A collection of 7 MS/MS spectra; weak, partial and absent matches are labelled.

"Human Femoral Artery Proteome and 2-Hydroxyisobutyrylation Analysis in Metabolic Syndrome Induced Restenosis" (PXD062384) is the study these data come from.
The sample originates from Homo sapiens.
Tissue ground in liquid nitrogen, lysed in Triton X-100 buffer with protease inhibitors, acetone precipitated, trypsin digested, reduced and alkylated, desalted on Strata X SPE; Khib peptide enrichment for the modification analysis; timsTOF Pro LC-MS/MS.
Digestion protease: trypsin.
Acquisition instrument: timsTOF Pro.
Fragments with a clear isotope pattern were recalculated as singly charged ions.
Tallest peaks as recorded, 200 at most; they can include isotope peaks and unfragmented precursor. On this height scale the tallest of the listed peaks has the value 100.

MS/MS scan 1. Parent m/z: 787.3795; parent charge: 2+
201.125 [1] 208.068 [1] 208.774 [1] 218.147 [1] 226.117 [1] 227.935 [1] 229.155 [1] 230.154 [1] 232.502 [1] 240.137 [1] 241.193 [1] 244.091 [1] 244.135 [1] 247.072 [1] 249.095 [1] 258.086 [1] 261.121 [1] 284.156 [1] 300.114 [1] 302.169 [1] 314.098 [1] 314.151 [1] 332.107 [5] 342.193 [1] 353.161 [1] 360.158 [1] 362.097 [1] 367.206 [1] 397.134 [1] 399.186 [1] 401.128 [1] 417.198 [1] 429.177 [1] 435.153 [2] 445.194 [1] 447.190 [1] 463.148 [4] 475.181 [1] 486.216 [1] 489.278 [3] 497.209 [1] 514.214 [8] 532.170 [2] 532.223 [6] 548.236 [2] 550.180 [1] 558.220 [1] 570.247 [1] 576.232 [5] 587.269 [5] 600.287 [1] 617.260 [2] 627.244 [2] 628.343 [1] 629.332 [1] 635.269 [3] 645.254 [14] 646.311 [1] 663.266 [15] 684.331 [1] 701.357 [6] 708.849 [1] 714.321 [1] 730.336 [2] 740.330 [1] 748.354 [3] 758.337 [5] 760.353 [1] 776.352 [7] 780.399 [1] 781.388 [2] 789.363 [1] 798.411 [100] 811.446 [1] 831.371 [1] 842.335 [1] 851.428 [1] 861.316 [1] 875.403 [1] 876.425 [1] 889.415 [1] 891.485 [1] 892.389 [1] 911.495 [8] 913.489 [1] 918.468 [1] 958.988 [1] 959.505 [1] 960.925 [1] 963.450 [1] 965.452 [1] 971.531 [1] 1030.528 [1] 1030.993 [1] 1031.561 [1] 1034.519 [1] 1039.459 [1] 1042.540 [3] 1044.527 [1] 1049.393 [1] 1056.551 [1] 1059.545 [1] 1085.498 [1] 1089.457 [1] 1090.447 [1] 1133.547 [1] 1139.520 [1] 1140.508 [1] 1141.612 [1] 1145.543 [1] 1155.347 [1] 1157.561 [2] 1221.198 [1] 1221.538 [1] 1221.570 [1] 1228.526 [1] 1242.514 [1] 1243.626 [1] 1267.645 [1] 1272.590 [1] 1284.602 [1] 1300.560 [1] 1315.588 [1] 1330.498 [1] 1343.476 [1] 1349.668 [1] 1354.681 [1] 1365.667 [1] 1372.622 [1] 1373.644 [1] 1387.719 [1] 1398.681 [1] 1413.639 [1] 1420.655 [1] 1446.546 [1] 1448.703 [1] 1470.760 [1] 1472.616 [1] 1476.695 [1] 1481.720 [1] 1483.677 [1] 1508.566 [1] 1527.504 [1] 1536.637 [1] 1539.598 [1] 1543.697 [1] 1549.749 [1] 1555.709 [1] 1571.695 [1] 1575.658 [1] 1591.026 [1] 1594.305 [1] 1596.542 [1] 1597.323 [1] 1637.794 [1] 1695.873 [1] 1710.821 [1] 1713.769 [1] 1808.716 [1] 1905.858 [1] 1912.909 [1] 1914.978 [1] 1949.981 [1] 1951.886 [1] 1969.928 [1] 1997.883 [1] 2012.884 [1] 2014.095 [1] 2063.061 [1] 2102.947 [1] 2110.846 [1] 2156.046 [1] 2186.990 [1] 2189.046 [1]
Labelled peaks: 798.411: y7; 663.266: b6; 645.254: b6-H2O; 911.495: y8; 514.214: b5-H2O; 776.352: b7; 701.357: y6; 532.223: b5; 758.337: b7-H2O; 332.107: internal TDD; 463.148: internal TDDM; 748.354: a7; 635.269: a6; 489.278: y4; 1042.540: y9; 781.388: y7-NH3; 1157.561: y10; 1272.590: y11; 1373.644: y12; 780.399: y7-H2O; 445.194: internal ITDD; 684.331: y6-NH3; 302.169: b3; 417.198: b4; 314.098: internal TDD-H2O; 399.186: b4-H2O; 360.158: internal DMI; 201.125: b2
Likeliest peptide: SITDDMIPPDSNIR - secure
Backbone bonds with an ion: 8 of 13 | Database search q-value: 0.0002 | Protein: Lipopolysaccharide-binding protein (LBP, P18428) | Specificity: one end was not made by the enzyme | Order not fixed by the main ion series: S1-I2, P9-D10, S11-R14

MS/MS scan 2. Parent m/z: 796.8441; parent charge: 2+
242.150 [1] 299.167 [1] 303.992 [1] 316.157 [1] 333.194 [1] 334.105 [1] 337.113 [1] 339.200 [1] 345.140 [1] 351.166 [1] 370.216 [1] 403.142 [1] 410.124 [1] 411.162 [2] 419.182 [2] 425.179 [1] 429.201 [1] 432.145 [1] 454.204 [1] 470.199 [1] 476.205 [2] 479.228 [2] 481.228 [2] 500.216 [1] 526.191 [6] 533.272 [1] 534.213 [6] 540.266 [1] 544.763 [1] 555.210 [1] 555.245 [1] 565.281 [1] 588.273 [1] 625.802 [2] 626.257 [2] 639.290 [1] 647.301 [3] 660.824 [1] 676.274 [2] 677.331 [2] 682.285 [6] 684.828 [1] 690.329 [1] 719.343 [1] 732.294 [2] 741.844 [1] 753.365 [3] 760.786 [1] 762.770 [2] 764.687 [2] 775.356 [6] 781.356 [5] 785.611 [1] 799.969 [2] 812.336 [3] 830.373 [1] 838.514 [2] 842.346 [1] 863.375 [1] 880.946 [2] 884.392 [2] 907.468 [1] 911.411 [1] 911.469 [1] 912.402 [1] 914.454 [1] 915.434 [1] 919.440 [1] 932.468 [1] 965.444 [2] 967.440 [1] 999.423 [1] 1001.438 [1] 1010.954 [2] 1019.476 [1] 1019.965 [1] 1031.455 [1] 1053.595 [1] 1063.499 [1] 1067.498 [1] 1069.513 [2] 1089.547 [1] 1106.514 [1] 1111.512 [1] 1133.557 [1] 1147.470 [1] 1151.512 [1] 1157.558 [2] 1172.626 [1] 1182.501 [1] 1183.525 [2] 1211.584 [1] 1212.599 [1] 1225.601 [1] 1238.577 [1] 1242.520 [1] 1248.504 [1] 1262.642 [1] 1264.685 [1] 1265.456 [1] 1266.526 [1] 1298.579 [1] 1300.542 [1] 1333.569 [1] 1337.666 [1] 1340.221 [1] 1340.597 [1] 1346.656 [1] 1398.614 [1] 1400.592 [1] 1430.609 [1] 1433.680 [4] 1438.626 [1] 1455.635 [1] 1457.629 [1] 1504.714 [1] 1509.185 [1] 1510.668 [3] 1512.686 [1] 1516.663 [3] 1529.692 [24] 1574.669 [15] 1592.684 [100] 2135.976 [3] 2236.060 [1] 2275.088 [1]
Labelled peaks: 1592.684: precursor; 526.191: b5; 682.285: b7; 781.356: b8; 812.336: y5; 411.162: b4; 626.257: y4; 479.228: y3; 1182.501: y9; 911.411: y6; 1067.498: y8; 967.440: b9; 1455.635: y12; 1438.626: y12-NH3; 1398.614: y11
Likeliest peptide: HGTDDGVVWM[Oxidation]NW[Dioxidation]K - outside chance

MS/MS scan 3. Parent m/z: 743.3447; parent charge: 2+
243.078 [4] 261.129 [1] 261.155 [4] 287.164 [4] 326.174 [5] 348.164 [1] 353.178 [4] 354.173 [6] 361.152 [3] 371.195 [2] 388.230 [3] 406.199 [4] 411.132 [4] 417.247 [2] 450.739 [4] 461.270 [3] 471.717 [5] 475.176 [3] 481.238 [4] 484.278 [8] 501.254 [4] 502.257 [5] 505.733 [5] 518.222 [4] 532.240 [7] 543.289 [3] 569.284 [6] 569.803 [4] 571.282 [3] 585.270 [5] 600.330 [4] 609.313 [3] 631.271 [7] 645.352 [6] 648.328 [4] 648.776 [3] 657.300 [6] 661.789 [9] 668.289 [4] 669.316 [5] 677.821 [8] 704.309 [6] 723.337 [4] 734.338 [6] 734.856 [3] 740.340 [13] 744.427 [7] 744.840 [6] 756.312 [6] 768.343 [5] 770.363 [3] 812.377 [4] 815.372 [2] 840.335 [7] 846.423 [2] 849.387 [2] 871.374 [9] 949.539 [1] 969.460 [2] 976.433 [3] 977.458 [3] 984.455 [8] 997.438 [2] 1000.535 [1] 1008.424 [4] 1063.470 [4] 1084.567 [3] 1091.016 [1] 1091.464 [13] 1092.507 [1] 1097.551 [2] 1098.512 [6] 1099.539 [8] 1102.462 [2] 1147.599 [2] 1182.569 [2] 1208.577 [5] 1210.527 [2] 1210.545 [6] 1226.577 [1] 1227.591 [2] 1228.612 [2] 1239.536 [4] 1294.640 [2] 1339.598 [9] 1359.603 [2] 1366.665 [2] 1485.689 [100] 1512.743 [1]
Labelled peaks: 1485.689: precursor; 740.340: y6; 1091.464: b9; 871.374: y7; 661.789: b11-NH3++; 1339.598: b11; 984.455: y8; 677.821: y11++; 484.278: internal QELL; 532.240: y4; 734.338: precursor-H2O++; 1208.577: y10-H2O; 669.316: y11-NH3++; 1063.470: a9; 243.078: b2-NH3; 361.152: a3; 371.195: internal QEL; 1097.551: y9; 1226.577: y10
Likeliest peptide: MQELLMAHDFTK with a sodium ion in place of a proton (+21.982 Da) (unlocalised) - probable
Protein: EH domain-containing protein 2 (EHD2, Q9NZN4)

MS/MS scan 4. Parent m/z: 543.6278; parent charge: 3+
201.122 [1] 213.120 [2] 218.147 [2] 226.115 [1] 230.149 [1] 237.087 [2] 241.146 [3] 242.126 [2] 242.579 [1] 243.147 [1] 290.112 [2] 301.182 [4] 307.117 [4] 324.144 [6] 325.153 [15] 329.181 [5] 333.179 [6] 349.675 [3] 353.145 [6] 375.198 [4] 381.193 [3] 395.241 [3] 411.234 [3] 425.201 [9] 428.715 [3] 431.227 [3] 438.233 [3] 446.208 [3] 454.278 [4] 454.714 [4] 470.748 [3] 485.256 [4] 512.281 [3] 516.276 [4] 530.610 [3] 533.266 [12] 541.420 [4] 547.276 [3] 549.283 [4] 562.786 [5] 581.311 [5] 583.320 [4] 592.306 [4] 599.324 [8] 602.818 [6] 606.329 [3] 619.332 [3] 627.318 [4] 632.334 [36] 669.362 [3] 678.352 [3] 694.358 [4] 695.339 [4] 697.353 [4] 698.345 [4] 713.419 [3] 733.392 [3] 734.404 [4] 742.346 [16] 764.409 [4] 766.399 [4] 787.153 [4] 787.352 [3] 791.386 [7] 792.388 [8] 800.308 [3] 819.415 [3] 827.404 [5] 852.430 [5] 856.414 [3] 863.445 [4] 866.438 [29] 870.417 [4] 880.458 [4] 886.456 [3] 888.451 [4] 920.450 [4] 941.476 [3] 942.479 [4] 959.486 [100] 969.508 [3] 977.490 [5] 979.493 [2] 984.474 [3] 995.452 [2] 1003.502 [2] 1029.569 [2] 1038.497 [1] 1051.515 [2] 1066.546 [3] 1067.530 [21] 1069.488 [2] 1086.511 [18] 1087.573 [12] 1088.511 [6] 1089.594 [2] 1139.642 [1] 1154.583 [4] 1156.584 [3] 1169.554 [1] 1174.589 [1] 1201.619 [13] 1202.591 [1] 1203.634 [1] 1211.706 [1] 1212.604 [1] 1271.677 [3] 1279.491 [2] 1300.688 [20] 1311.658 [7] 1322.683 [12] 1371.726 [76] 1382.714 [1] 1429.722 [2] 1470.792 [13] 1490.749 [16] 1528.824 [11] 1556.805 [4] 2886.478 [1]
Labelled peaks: -
Likeliest peptide: none found

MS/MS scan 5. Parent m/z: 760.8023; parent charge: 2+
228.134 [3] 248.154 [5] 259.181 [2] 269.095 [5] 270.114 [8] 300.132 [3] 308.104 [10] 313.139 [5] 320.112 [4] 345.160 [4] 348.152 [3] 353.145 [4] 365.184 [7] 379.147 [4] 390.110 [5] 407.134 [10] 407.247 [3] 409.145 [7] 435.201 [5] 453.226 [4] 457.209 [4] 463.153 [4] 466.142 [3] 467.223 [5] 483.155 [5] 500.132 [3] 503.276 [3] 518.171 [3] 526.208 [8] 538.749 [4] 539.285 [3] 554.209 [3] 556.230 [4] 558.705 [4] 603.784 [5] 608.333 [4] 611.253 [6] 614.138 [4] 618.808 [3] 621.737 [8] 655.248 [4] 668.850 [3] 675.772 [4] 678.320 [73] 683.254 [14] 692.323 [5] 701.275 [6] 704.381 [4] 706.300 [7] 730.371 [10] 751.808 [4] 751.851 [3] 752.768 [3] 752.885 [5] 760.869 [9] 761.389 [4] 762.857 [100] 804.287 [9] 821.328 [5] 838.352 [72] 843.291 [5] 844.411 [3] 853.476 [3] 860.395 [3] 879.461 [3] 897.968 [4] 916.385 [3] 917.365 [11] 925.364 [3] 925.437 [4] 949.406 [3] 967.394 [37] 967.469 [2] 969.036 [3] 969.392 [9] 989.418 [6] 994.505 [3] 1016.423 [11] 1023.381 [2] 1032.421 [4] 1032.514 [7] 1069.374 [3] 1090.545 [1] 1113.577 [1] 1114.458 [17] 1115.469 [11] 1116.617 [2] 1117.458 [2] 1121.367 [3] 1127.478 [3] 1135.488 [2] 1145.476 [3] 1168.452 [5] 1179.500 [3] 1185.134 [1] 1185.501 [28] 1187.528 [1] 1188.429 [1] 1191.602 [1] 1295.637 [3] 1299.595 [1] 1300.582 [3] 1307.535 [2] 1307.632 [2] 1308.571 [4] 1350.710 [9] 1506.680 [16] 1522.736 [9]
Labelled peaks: 678.320: y5; 838.352: y6; 967.394: y7; 1185.501: y9; 1114.458: y8; 683.254: b5; 1115.469: y8 iso1; 308.104: a2; 435.201: y3-NH3; 821.328: y6-NH3; 843.291: b6; 379.147: a3; 554.209: b4; 348.152: internal AFE; 1069.374: b8
Likeliest peptide: C[Cysteinyl]LAFEC[Carbamidomethyl]PENYR - probable
Backbone bonds with an ion: 6 of 10 | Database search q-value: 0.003 | Protein: Fibulin-1 (FBLN1, P23142) | Order not fixed by the main ion series: C1-L2, P7-E8, N9-R11

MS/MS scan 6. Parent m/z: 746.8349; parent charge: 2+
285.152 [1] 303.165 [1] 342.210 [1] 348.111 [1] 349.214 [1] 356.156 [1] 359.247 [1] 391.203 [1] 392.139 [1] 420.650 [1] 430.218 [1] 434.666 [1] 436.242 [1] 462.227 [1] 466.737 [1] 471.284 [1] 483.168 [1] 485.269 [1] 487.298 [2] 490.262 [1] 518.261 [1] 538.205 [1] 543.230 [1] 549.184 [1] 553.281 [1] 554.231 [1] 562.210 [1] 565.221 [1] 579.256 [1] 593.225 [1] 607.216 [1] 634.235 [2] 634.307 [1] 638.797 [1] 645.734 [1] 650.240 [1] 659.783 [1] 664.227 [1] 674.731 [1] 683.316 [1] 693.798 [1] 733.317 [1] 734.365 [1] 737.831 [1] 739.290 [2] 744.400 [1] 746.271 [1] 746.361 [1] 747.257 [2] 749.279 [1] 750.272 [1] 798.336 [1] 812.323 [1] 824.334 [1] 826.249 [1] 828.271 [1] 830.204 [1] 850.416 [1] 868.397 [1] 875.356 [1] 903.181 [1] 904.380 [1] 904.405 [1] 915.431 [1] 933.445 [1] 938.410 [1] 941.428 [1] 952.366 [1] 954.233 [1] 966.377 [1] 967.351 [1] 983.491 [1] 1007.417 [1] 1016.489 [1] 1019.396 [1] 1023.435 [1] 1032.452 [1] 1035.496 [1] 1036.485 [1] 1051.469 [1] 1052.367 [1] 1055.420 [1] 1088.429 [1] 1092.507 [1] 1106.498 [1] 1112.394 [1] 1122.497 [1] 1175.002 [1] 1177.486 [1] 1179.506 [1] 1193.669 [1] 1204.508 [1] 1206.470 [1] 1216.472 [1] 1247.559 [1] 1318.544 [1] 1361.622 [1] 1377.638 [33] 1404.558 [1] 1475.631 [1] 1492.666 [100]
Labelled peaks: 1492.666: precursor; 1377.638: y14; 487.298: y4; 737.831: precursor-H2O++; 744.400: y7; 342.210: y3-NH3; 749.279: b8; 1035.496: y10; 359.247: y3; 1318.544: b14; 1122.497: y11
Likeliest peptide: DPSASPGDAGEQAIR with a sodium ion in place of a proton (+21.982 Da) (unlocalised) - uncertain

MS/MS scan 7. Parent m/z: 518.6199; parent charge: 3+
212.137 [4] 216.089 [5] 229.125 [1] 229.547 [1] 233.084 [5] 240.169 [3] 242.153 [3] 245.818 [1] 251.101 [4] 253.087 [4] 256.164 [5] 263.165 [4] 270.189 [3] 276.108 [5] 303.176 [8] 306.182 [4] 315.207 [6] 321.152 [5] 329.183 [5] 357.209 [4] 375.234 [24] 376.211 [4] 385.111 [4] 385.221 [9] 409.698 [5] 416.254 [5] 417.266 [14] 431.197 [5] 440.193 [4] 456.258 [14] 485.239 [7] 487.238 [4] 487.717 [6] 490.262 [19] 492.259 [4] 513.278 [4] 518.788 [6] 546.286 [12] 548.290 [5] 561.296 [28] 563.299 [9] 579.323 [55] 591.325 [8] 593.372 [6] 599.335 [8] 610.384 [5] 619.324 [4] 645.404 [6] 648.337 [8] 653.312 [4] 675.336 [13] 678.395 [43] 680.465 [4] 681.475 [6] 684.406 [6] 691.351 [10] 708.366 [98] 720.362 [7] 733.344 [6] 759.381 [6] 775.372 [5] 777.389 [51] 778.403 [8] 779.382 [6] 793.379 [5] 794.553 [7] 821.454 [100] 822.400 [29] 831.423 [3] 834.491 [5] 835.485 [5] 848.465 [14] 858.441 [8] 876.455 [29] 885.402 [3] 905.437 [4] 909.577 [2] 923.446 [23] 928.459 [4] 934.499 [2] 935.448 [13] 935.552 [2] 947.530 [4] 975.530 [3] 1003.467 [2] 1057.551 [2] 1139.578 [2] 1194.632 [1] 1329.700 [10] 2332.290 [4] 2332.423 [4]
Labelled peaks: 579.323: y4; 777.389: b7; 678.395: y5; 876.455: b8; 561.296: b10-NH3++; 456.258: b4; 848.465: a8; 385.221: b3; 591.325: a5; 303.176: y2; 858.441: b8-H2O; 720.362: b6; 759.381: b7-H2O; 256.164: internal GVV; 834.491: y7; 416.254: y3; 947.530: a9; 619.324: b5; 975.530: b9; 270.189: b2
Likeliest peptide: RLN[Deamidated]AYTGVVYLQR - secure
Backbone bonds with an ion: 10 of 12 | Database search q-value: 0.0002 | Protein: Fibulin-2 (FBLN2, P98095) | Order not fixed by the main ion series: R1-L2, Q12-R13